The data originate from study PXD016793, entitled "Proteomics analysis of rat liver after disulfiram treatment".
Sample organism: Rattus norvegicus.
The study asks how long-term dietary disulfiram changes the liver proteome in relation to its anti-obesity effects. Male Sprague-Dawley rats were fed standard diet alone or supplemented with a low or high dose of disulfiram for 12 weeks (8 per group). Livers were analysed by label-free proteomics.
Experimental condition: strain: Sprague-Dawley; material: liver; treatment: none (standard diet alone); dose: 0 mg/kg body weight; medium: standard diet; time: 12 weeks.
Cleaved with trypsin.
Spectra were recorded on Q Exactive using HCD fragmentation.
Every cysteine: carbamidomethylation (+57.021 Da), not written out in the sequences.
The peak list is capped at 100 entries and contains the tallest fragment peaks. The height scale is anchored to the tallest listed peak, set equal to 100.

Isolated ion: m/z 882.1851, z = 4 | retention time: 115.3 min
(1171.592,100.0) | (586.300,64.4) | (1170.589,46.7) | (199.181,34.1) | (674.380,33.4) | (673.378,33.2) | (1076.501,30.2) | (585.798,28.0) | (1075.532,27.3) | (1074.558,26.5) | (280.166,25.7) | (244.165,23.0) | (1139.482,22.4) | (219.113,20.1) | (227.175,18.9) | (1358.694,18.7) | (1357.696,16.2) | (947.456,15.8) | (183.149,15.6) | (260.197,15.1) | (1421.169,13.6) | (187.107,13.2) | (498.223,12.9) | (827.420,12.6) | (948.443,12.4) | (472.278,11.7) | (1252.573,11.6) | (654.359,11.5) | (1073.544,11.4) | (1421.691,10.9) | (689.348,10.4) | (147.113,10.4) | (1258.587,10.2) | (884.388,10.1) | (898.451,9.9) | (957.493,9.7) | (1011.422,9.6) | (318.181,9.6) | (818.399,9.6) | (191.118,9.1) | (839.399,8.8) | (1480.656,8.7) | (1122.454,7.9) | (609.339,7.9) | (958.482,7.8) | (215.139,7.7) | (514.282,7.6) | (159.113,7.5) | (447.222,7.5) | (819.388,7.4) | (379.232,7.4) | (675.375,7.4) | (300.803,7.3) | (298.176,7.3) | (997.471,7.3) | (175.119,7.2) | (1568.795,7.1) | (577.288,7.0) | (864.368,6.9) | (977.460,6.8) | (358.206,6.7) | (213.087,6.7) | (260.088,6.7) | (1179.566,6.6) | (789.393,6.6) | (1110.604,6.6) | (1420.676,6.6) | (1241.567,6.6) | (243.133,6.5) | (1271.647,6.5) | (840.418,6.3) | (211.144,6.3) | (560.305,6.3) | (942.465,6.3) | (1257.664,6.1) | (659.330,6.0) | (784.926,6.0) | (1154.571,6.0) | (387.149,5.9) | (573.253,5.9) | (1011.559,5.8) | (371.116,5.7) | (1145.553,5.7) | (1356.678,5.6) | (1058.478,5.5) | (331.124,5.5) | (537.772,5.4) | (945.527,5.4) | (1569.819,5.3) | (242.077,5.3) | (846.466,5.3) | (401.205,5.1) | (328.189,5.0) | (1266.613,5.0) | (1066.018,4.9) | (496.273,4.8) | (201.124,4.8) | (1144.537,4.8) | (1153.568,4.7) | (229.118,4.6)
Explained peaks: y1 (147.11), y2 (260.20), y4 (472.28), y5 (609.34), y7 (884.39), y8 (997.47), y9 (1144.54), y10 (1258.59), y20^2+ (1179.57), y25^2+ (1421.17), b2 (227.18), y10-17 (1241.57), y14-17^2+ (839.40), b21-17^2+ (1076.50), a2 (199.18)
Likeliest peptide: LLQDSGAPDGTLN(+0.98)IIHGQHEAVNFICDHPDIK
Probability correct: 40%
Also possible: LLQDSGAPDGTLNIIHGQ(+0.98)HEAVNFICDHPDIK - 30%; LLQDSGAPDGTLNIIHGQHEAVNFICDHPDIK via the M+1 peak - 10%; none of these - 20%